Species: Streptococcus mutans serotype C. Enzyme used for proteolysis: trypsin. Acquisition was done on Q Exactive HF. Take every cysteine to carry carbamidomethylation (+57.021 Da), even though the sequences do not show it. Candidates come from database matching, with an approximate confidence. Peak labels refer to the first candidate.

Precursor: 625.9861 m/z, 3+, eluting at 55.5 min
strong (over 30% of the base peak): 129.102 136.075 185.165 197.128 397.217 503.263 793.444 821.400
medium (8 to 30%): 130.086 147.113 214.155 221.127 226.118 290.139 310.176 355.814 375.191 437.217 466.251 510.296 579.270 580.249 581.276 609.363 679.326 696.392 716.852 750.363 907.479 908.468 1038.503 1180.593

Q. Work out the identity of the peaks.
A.
y1 147.113
y2 310.176
y4 510.296
y5 609.363
y6 696.392
y7 793.444
y8 907.479
y11 1180.593
y1-18 129.102
y1-17 130.086
b5-18 579.270
b5-17 580.249
b5-18(2+) 290.139
b6-17 679.326
b7-17 750.363
b7-18(2+) 375.191
b8-17 821.400
a2 214.155
imm. Y 136.075

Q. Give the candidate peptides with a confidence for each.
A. QLAM[Oxidation]HVAAMNPSVLSYK (confidence 0.99)